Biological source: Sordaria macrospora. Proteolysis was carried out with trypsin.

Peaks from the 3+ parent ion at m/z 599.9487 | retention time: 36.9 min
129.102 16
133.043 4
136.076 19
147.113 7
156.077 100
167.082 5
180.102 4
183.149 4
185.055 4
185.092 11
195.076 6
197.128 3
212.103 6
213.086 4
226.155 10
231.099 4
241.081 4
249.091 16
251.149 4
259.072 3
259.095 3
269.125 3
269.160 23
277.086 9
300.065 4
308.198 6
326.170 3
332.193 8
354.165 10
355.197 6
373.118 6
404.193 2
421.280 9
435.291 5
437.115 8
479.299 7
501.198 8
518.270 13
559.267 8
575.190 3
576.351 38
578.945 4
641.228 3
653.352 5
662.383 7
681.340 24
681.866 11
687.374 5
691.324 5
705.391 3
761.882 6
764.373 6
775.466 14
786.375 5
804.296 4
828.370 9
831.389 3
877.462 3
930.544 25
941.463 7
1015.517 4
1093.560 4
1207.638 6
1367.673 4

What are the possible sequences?
#1 M[Oxidation]EC[Carbamidomethyl]GPNYPKEPPIIH - 0.99

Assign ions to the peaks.
y1+ = 156.077; y5+ = 576.351; y8+ = 930.544; y2+ = 269.160; immonium Y = 136.076; a2+ = 249.091; PK internal = 226.155; b2+ = 277.086; PPII internal = 421.280; b3+ = 437.115; y4+ = 479.299; PKEPPI internal = 662.383; b3-CH4SO+ = 373.118; PN internal = 212.103; PPI internal = 308.198; y10+ = 1207.638; PKE internal = 355.197; y6-H2O+ = 687.374; immonium C(cam) = 133.043; y2-H2O+ = 251.149; b2-CH4SO+ = 213.086; b7-CH4SO+ = 804.296; GPN internal = 269.125; b2-H2O+ = 259.072; y6+ = 705.391

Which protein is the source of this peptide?
UBC core domain-containing protein (SMACR_03355, A0A8S8ZEU0), residues 142 to 156.